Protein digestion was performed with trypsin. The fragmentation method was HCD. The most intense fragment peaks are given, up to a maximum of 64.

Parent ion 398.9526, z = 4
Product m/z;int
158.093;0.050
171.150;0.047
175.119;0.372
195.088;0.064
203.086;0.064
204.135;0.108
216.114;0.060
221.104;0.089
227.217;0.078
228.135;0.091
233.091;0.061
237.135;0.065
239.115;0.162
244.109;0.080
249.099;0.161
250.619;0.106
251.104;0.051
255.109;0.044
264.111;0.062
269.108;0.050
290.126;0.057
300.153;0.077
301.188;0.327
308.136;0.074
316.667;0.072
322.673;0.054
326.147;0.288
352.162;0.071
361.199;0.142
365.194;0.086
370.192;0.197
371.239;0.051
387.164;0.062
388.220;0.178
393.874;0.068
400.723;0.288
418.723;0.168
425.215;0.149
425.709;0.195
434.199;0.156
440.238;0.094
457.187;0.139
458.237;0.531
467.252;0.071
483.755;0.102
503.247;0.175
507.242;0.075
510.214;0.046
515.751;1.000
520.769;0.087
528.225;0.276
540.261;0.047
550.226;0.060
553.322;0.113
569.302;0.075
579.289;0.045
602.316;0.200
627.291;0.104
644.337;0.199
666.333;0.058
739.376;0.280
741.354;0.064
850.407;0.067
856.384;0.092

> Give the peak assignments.
204.135 (y2); 301.188 (y3); 308.136 (b3-H2O); 326.147 (b3); 352.162 (HVD internal); 365.194 (VQH internal); 370.192 (y7++); 388.220 (y4); 425.215 (y8-H2O++); 425.709 (y8-NH3++); 457.187 (b4); 483.755 (y9++); 503.247 (y5); 510.214 (b5-H2O); 528.225 (b5); 602.316 (y6); 627.291 (b6); 739.376 (y7); 850.407 (y8-NH3)

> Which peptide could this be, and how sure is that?
STHMAVVQHVDSPGK
Reliability: 99%

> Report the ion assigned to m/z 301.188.
What appears at m/z 301.188 is y3, namely the last 3 residues (PGK), charge 1+.

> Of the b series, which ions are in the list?
b3, b4, b5 and b6.